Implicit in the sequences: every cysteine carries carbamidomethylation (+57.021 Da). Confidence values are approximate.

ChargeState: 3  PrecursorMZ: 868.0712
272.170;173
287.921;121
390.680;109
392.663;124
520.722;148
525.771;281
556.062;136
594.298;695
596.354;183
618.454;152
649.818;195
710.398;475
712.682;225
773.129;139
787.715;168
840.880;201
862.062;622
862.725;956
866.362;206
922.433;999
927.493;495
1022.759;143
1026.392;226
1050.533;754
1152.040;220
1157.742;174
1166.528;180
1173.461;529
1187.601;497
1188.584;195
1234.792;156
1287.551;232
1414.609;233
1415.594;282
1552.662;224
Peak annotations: no assignments
Assignment: unidentified
Precursor neutral mass: 2601.192 Da

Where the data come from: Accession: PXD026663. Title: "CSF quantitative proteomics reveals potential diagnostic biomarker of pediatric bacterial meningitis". Sample organism: Homo sapiens. The sample: material: cerebrospinal fluid. Protein digestion was performed with trypsin. Acquisition was done on Q Exactive. Peaks come from MaxQuant's processed lists, in which most multiply charged fragments are given as 1+.